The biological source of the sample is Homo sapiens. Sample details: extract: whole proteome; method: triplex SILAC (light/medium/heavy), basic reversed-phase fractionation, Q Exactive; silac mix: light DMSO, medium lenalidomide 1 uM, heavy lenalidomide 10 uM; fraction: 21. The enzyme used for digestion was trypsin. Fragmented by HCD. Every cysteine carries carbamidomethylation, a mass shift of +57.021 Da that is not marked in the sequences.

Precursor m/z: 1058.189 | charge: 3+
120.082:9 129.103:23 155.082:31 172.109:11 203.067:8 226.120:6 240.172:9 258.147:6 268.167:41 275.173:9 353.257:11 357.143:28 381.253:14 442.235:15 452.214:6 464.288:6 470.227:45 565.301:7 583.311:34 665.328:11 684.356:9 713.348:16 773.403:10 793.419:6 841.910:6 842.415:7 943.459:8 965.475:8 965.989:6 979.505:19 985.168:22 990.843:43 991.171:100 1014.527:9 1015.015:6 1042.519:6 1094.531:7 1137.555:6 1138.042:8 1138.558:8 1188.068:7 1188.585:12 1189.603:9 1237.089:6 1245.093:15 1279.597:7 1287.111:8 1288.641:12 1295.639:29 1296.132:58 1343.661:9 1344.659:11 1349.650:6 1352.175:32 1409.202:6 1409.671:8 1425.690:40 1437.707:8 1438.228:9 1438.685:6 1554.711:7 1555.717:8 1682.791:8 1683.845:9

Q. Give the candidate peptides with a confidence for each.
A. SDPGLLTNTMDVFVKEPSFDWKNFEQK
Match confidence: 99%

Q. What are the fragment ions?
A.
immonium F 120.082
y1-H2O 129.103
internal PG 155.082
b2 203.067
y2-NH3 258.147
internal PGL 268.167
y2 275.173
b4 357.143
internal PGLL 381.253
a5 442.235
b5-H2O 452.214
b5 470.227
b6-H2O 565.301
b6 583.311
y5 665.328
b7 684.356
y11++ 713.348
y6 793.419
y13++ 841.910
y13++ 13C 842.415
y7 979.505
y16++ 1014.527
y8 1094.531
y18++ 1137.555
y19++ 1188.068
y20++ 1245.093
y21-NH3++ 1287.111
y21++ 1295.639
y21++ 13C 1296.132
y22-NH3++ 1343.661
y22++ 1352.175
y11 1425.690
y12 1554.711
y12 13C 1555.717

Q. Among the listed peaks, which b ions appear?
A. b2, b4, b5, b6 and b7.